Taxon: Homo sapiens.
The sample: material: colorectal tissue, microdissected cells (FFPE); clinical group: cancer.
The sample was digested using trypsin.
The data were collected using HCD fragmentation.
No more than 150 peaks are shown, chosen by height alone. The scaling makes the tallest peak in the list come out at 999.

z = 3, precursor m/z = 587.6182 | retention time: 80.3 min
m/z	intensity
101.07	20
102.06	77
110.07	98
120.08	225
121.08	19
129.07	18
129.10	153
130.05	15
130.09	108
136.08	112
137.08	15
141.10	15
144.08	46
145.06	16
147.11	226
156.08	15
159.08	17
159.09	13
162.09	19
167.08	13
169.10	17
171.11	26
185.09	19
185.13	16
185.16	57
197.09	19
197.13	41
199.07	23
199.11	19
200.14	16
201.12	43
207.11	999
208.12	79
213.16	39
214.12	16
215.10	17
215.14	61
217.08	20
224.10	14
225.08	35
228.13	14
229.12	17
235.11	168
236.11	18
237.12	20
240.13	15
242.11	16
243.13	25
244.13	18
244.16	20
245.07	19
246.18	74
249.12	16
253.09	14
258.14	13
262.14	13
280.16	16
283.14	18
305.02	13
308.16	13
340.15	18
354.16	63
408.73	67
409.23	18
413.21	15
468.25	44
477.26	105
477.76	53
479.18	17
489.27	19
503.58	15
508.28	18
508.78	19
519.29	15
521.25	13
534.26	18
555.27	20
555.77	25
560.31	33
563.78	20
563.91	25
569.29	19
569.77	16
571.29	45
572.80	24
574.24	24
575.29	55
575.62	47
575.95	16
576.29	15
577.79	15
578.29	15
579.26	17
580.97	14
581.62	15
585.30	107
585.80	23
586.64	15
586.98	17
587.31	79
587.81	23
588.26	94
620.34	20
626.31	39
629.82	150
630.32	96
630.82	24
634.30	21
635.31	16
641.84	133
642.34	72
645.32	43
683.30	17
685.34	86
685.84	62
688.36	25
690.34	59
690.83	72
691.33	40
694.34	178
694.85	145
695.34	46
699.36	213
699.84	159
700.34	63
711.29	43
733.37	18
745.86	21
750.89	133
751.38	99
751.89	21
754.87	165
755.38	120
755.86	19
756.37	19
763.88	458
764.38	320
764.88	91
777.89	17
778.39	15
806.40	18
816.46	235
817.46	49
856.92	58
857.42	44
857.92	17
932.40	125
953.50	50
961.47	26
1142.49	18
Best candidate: SFEDLTDHPVTRSEK
Estimated confidence: 99%
Elemental formula: C75H117N21O28
Theoretical neutral mass: 1759.8377 Da
Error: -2.8 ppm
Cleavages seen: 9 of 14
Stretches of unproven order: S1-F2, T6-D7, P9-V10, R12-E14
What each peak is: y1 = 147.11, y4 = 519.29, y5 = 620.34, y7 = 816.46, y7++ = 408.73, y8++ = 477.26, y10++ = 585.30, y11++ = 641.84, y12++ = 699.36, y13++ = 763.88, b2 = 235.11, b4 = 479.18, y1-H2O = 129.10, y1-NH3 = 130.09, y2-H2O = 258.14, y8-H2O++ = 468.25, y13-H2O++ = 754.87, b12-H2O++ = 690.83, a2 = 207.11, precursor-H2O+++ = 581.62, int PV = 197.13, int TD-H2O = 199.07, int VT = 201.12, int LT = 215.14, int TD = 217.08, int DL = 229.12, int ED = 245.07, int DH = 253.09, imm E = 102.06, imm H = 110.07, imm F = 120.08, imm F isotope = 121.08, a2 isotope = 208.12, b2 isotope = 236.11, y7++ isotope = 409.23, y8++ isotope = 477.76, b12-H2O++ isotope = 691.33, y13-H2O++ isotope = 755.38, y13++ isotope = 764.38, y13++ 2nd isotope = 764.88, y7 isotope = 817.46